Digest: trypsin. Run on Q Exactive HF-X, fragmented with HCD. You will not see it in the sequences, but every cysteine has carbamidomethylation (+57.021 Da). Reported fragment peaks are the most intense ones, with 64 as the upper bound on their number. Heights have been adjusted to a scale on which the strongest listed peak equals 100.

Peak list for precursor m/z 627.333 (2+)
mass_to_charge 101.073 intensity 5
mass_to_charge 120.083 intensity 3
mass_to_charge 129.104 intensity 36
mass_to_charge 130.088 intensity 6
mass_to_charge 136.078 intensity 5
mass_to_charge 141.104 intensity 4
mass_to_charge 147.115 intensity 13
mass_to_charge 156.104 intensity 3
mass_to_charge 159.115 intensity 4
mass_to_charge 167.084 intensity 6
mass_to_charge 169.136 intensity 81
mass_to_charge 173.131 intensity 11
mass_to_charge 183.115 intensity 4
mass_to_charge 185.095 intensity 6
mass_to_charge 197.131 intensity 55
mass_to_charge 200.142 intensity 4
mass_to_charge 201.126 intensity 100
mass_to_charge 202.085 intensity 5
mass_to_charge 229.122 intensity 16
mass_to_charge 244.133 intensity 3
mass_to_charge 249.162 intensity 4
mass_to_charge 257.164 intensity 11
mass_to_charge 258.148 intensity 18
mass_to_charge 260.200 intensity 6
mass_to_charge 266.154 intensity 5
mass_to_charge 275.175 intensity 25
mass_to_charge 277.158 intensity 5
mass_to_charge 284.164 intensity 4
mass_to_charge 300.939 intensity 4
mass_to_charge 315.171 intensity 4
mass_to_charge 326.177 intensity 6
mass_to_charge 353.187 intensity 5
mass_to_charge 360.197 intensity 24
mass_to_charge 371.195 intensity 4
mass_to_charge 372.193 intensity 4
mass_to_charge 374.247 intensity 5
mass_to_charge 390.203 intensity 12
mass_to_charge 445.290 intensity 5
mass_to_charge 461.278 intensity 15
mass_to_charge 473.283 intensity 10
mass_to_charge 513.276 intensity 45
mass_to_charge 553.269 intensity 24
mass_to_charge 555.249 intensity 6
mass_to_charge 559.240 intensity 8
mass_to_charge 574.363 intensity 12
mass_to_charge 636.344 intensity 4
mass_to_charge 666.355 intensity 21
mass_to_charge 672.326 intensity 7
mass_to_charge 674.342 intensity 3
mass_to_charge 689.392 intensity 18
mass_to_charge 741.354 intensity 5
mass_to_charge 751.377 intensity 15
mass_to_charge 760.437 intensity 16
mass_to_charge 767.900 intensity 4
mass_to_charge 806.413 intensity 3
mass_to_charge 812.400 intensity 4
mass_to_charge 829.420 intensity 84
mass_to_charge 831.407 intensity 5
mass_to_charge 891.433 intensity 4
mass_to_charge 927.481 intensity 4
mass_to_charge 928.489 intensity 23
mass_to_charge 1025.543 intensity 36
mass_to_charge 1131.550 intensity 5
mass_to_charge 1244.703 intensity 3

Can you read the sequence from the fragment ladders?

The neutral mass calculated from the precursor m/z 627.333 and charge 2+ is 1252.651 Da.

The y series goes from the C-terminus, and its starting value is water plus a proton (19.018):
y1 147.115: +128.097 = K
y2 275.175: +128.060 = Q
y3 390.203: +115.028 = D
y4 553.269: +163.066 = Y
y5 666.355: +113.086 = L/I
y6 829.420: +163.065 = Y
y7 928.489: +99.069 = V
y8 1025.543: +97.054 = P
Subtract the last y ion from the whole peptide (MH+): 228.12 = maybe D + L/I, or E + V; order not shown

b series | from N-terminus | start H+ (1.007):
b2 229.122: +228.115 = maybe D + L/I, or E + V; order not shown
b3 326.177: +97.055 = P

What the steps support is <gap 228.115>PVYLYDQK; they leave the rest open. Any L could be I.

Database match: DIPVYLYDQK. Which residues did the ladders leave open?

228.115 = DI (calculated 228.111)
The peptide's calculated mass is 1252.634 Da.

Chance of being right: 99%
Ions assigned: 147.115 -> y(1)+, 275.175 -> y(2)+, 390.203 -> y(3)+, 553.269 -> y(4)+, 666.355 -> y(5)+, 829.420 -> y(6)+, 928.489 -> y(7)+, 1025.543 -> y(8)+, 513.276 -> y(8)++, 229.122 -> b(2)+, 326.177 -> b(3)+, 129.104 -> y(1)-H2O+, 130.088 -> y(1)-NH3+, 257.164 -> y(2)-H2O+, 258.148 -> y(2)-NH3+, 372.193 -> y(3)-H2O+, 812.400 -> y(6)-NH3+, 201.126 -> a(2)+, 169.136 -> internal PV-CO, 197.131 -> internal PV, 249.162 -> internal YL-CO, 277.158 -> internal YL, 360.197 -> internal PVY, 473.283 -> internal IPVY, 555.249 -> internal YLYD, 636.344 -> internal PVYLY, 751.377 -> internal PVYLYD, 101.073 -> Q immonium, 136.078 -> Y immonium